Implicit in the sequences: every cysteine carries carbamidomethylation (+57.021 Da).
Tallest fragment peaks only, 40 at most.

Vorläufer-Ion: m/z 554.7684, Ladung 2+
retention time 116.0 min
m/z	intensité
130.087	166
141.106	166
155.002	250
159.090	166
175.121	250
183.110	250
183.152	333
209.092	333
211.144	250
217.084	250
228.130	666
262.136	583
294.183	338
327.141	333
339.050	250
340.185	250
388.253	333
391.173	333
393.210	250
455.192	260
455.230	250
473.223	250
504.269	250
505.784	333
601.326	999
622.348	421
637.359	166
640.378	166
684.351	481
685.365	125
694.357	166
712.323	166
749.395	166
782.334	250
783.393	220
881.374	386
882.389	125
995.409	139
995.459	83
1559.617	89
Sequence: INVT[Phospho]PLEDK (prob. 95%)
PTMs: phosphorylation on T4; Precursor mass error: +0.8 ppm; Explained intensity: 36%; Backbone bonds with an ion: 6 of 8; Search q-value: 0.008; Order taken from the database: L6-E7, D8-K9
Fragment matches: y5+ = 601.33 | b2+ = 228.13 | y2+ = 262.14 | y6-H3PO4+ = 684.35 | parent-H3PO4++ = 505.78 | y4+ = 504.27 | internal PLE = 340.19 | y6+ = 782.33 | y1-NH3+ = 130.09 | y8+ = 995.46

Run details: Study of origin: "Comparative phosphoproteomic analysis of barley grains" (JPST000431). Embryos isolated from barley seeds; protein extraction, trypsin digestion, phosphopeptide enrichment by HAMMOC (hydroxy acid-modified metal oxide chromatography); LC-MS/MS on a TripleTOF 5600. The sample: organism: Hordeum vulgare; material: seed embryo; extract: phosphopeptide enrichment (HAMMOC). Cleaved with trypsin. Mass spectrometer: TripleTOF 5600.